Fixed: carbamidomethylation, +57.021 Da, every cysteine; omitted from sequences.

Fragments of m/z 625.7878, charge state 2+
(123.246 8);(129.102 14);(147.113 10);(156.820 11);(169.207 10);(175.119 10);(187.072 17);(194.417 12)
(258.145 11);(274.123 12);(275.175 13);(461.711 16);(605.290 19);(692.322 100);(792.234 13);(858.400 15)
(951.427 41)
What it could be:
  GEICVSAGSDQK [confident]
Chemical formula: C49H83N15O21S
Monoisotopic mass: 1249.5609 Da
Precursor error: +0.1 ppm
Cleavages seen: 6 of 11
Peak identities:
y1-H2O: 129.102
y1: 147.113
b2: 187.072
y2-NH3: 258.145
int. IC: 274.123
y2: 275.175
y6: 605.290
y7: 692.322
y9: 951.427

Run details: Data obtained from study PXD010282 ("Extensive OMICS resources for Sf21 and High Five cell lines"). The study covers Spodoptera frugiperda and Trichoplusia ni. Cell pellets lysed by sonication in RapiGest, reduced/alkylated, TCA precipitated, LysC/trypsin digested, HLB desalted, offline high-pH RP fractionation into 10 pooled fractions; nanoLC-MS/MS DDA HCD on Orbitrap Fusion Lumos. Recorded for this sample: strain: High Five; material: cells; extract: tryptic peptides, high pH reversed-phase prefractionated; method: MaxQuant Andromeda peak list, HCD FTMS. The digesting enzyme was trypsin. Fragment m/z values are singly charged equivalents where a charge could be assigned, and as recorded otherwise.